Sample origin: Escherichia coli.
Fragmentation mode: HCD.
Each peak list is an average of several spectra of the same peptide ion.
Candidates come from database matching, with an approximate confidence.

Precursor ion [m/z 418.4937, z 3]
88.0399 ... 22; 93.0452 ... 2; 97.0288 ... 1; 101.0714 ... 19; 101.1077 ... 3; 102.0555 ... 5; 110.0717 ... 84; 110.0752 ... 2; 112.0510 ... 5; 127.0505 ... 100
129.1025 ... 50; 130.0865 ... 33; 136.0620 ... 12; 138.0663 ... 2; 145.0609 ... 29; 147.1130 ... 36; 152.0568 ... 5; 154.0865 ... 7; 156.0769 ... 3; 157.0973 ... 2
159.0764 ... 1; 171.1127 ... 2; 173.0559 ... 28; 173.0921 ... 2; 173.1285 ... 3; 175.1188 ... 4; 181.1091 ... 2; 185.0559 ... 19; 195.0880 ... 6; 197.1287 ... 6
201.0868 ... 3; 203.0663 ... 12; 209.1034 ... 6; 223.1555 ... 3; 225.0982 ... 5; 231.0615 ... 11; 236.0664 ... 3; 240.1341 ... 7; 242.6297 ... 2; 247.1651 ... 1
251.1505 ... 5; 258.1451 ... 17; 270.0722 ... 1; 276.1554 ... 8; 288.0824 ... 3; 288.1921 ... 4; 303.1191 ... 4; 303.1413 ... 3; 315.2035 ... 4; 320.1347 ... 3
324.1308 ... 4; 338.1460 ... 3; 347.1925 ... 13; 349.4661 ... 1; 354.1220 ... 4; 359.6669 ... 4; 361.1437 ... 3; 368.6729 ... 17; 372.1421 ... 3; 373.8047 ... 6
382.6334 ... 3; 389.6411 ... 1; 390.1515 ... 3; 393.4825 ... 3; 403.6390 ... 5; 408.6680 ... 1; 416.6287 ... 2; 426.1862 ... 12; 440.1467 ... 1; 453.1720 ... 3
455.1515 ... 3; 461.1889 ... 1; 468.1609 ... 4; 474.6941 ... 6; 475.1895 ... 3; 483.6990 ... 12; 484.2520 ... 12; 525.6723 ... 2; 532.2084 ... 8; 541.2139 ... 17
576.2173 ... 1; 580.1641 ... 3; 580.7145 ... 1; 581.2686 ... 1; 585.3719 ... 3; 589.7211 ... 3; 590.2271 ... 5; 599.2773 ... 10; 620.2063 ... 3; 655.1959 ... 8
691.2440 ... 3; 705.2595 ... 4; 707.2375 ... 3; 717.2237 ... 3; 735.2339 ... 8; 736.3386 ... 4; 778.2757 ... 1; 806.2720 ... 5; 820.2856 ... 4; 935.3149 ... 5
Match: GDDDDHDHAEK (very strong)
Elemental formula: C48H68N16O24 | Monoisotopic mass: 1252.4592 Da | Bonds covered: 9 of 10 | Organism: Escherichia coli | Residues the ladder does not order: G1-D2
Explained peaks: 88.0399 (imm. D), 101.1077 (imm. K), 102.0555 (imm. E), 110.0717 (imm. H), 129.1025 (y1-H2O), 130.0865 (y1-NH3), 145.0609 (a2), 147.1130 (y1), 173.0559 (b2), 173.0921 (internal AE-CO), 181.1091 (internal HA-CO), 201.0868 (internal AE), 203.0663 (internal DD-CO), 209.1034 (internal HA), 231.0615 (internal DD), 242.6297 (y4^2), 258.1451 (y2-H2O), 270.0722 (b3-H2O), 276.1554 (y2), 288.0824 (b3), 320.1347 (internal HAE-H2O), 324.1308 (internal DHA), 338.1460 (internal HAE), 347.1925 (y3), 359.6669 (y6-H2O^2), 361.1437 (y9^3), 368.6729 (y6^2), 390.1515 (internal HDH), 426.1862 (y7^2), 453.1720 (internal DHAE), 461.1889 (internal HDHA), 474.6941 (y8-H2O^2), 475.1895 (y8-NH3^2), 483.6990 (y8^2), 484.2520 (y4), 532.2084 (y9-H2O^2), 541.2139 (y9^2), 581.2686 (y5-H2O), 589.7211 (y10-H2O^2), 599.2773 (y5), 655.1959 (b6), 736.3386 (y6)